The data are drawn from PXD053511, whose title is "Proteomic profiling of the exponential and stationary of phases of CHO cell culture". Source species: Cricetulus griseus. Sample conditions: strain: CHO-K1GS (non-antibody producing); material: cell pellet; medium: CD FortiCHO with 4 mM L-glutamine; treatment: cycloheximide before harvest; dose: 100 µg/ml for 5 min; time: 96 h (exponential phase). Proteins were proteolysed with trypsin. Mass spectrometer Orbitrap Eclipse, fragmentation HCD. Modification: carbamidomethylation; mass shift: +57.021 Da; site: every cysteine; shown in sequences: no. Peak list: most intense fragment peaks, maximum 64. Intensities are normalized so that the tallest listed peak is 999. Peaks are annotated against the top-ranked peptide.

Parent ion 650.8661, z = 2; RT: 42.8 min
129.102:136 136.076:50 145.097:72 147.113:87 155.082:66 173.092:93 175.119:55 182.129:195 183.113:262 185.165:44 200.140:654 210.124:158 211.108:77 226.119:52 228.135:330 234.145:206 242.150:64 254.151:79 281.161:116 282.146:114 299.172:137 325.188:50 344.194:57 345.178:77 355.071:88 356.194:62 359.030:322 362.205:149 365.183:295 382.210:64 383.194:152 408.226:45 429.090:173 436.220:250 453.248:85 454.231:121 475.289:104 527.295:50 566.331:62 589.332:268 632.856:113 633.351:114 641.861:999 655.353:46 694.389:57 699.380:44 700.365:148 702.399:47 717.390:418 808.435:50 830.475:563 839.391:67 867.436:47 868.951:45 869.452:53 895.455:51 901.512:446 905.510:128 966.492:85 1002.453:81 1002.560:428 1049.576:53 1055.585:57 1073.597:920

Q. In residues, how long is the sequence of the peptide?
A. 12 residues in total.

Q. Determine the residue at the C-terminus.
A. Lysine (K)

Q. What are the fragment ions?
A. 129.102: y1-H2O | 145.097: internal-AT-CO | 147.113: y1 | 155.082: internal-AT-H2O | 173.092: internal-AT | 200.140: a2 | 210.124: b2-H2O | 211.108: b2-NH3 | 228.135: b2 | 234.145: y2 | 242.150: internal-LQ | 281.161: b3-H2O | 282.146: b3-NH3 | 299.172: b3 | 344.194: y3-H2O | 345.178: y3-NH3 | 356.194: internal-LQN | 362.205: y3 | 382.210: b4-H2O | 383.194: b4-NH3 | 453.248: b5-H2O | 454.231: b5-NH3 | 475.289: y4 | 566.331: b6-H2O | 589.332: y5 | 641.861: precursor-H2O++ | 694.389: b7-H2O | 699.380: y6-H2O | 700.365: y6-NH3 | 717.390: y6 | 808.435: b8-H2O | 830.475: y7 | 901.512: y8 | 1002.560: y9 | 1049.576: b10-H2O | 1055.585: y10-H2O | 1073.597: y10

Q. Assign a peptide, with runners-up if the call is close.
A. QVATALQNLQSK, 99%

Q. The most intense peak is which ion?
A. The annotation at m/z 641.861 is precursor-H2O++, which stands for the whole peptide after loss of water.

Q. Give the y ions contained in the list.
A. y1, y2, y3, y4, y5, y6, y7, y8, y9 and y10.

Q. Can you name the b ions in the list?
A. b2 and b3.

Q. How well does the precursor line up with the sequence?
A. +2.3 ppm, based on a calculated m/z of 650.8646.